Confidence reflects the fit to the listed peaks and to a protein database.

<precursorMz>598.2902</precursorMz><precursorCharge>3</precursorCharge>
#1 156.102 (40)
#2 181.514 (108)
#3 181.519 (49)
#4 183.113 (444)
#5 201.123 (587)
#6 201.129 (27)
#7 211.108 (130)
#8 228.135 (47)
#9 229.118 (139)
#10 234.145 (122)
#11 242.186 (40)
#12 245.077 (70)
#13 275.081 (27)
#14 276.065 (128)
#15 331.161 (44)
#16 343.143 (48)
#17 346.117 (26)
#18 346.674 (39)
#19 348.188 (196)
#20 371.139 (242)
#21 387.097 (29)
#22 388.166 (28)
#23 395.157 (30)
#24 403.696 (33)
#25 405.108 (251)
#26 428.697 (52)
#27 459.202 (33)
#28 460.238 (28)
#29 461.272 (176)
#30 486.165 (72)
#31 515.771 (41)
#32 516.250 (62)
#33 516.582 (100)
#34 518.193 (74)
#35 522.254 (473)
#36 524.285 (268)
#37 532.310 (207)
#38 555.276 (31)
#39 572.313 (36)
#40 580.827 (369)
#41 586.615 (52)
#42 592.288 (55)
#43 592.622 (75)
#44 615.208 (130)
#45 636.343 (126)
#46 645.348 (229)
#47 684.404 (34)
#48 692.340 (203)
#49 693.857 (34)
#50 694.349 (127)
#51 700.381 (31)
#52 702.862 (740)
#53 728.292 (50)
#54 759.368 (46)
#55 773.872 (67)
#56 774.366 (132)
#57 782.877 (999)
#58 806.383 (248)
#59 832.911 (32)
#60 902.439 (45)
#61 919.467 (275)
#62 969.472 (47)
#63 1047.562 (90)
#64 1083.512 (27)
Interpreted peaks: 234.145 -> y2 | 348.188 -> y3 | 461.272 -> y4 | 532.310 -> y5 | 692.340 -> y6 | 346.674 -> y6^2 | 806.383 -> y7 | 403.696 -> y7^2 | 919.467 -> y8 | 460.238 -> y8^2 | 1047.562 -> y9 | 524.285 -> y9^2 | 580.827 -> y10^2 | 645.348 -> y11^2 | 702.862 -> y12^2 | 782.877 -> y13^2 | 522.254 -> y13^3 | 555.276 -> y14^3 | 229.118 -> b2 | 331.161 -> y3-NH3 | 902.439 -> y8-NH3 | 515.771 -> y9-NH3^2 | 572.313 -> y10-NH3^2 | 636.343 -> y11-H2O^2 | 693.857 -> y12-H2O^2 | 694.349 -> y12-NH3^2 | 773.872 -> y13-H2O^2 | 774.366 -> y13-NH3^2 | 211.108 -> b2-H2O | 371.139 -> b3-H2O | 486.165 -> b4-H2O | 615.208 -> b5-H2O | 728.292 -> b6-H2O | 428.697 -> b7-H2O^2 | 969.472 -> b8-H2O | 1083.512 -> b9-H2O | 201.123 -> a2 | 592.288 -> precursor-H2O^3 | 228.135 -> internal LN | 242.186 -> internal LK | 245.077 -> internal DE | 275.081 -> internal NC(+57.02) | 276.065 -> internal C(+57.02)D | 346.117 -> internal NC(+57.02)A | 387.097 -> internal C(+57.02)DE-H2O | 388.166 -> internal LNC(+57.02) | 405.108 -> internal C(+57.02)DE | 459.202 -> internal LNC(+57.02)A | 518.193 -> internal C(+57.02)DEL | 592.622 -> precursor-H2O^3 13C
Proposed peptide: EVC(+57.02)DELKLNC(+57.02)ALNSK
Match probability: 0.99
Modifications: carbamidomethylation on C3 and carbamidomethylation on C10 | Theoretical neutral mass: 1791.8495 Da | Source protein: Calcium-transporting ATPase (CHLRE_12g505350v5, A0A2K3D2Z5) | Location: 413-427 | Precursor neutral mass: 1791.849 Da | Residues whose order the peaks leave open: S14-K15

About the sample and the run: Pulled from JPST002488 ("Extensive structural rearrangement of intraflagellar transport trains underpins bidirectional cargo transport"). Taxonomy: Chlamydomonas reinhardtii. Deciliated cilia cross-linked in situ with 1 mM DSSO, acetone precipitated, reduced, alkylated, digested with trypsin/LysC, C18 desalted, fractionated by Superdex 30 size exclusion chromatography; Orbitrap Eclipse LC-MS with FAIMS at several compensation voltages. The sample: strain: CC-4422 (dhc1b-3, mt+); genotype: dhc1b-3 temperature-sensitive dynein-2 heavy chain mutant; material: cilia; treatment: 34 °C for 10 hours, in situ DSSO cross-linking; medium: Tris-acetate-phosphate (TAP); extract: DSSO cross-linked peptides, size exclusion chromatography fraction; fraction: SEC C4. The protease used was trypsin. The measurements were made on Orbitrap Eclipse.